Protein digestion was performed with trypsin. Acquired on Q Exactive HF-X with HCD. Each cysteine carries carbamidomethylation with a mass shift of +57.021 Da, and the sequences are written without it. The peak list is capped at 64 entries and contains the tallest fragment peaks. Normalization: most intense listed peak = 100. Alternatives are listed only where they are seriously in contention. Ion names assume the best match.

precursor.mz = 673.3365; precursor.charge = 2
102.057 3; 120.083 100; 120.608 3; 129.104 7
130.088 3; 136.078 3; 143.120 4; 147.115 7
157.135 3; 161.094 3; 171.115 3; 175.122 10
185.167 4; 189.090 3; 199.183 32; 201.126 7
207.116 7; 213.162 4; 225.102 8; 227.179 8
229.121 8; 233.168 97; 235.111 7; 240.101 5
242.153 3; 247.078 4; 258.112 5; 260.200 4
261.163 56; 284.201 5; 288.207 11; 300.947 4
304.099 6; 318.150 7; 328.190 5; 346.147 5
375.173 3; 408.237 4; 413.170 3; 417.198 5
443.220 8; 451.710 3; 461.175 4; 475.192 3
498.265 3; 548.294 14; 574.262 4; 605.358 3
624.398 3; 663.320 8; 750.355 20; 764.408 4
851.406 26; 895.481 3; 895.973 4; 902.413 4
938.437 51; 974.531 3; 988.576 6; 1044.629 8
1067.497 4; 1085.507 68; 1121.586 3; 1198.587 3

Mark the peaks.
175.12: y1, 288.21: y2, 548.29: y4, 663.32: y5, 750.36: y6, 851.41: y7, 938.44: y8, 1085.51: y9, 1198.59: y10, 261.16: b2, 408.24: b3, 417.20: y7-H2O++, 1067.50: y9-H2O, 233.17: a2, 161.09: int ST-CO, 189.09: int ST, 207.12: int FS-CO, 235.11: int FS, 247.08: int DM, 102.06: imm. E, 120.08: imm. F

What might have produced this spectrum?
1. FLFSTSDMELR [confident]